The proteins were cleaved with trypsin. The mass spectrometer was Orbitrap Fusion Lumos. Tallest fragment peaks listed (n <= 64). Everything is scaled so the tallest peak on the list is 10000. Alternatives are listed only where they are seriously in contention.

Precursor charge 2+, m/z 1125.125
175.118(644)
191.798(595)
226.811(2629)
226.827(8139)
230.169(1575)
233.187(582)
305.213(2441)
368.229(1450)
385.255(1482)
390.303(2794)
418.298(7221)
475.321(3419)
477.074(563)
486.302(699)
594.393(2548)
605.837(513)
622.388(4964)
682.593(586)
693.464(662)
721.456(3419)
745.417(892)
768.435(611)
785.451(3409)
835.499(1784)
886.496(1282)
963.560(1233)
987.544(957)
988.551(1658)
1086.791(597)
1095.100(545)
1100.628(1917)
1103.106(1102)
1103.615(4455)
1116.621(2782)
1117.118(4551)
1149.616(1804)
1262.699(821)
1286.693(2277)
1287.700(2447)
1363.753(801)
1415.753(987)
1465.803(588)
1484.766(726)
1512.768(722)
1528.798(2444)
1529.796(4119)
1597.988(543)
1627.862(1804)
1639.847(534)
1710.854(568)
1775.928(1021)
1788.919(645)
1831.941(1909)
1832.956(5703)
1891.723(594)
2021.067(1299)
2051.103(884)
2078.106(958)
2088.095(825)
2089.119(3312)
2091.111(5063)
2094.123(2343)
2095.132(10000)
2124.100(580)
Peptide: [+304.2071]-LGFVNQGEITTPTTTPIR
Confidence: almost certain
Modified residues: a TMTpro tag on the N-terminus; Share of listed intensity explained: 52%; Bonds covered: 13 of 17; Order not shown by the fragments: G7-E8, P12-T14, P16-I17
Fragment ions:
* 175.12 = y1
* 385.26 = y3
* 486.30 = y4
* 785.45 = y7
* 886.50 = y8
* 987.54 = y9
* 1100.63 = y10
* 1286.69 = y12
* 1528.80 = y14
* 1627.86 = y15
* 1831.94 = y17
* 418.30 = b1
* 475.32 = b2
* 622.39 = b3
* 721.46 = b4
* 835.50 = b5
* 963.56 = b6
* 1149.62 = b8
* 1262.70 = b9
* 1363.75 = b10
* 368.23 = y3-NH3
* 390.30 = a1
* 594.39 = a3
* 693.46 = a4
* 1116.62 = prec-NH3^2+
* 305.21 = tag ion
* 1117.12 = prec-NH3^2+ 13C
* 1287.70 = y12 13C
* 1529.80 = y14 13C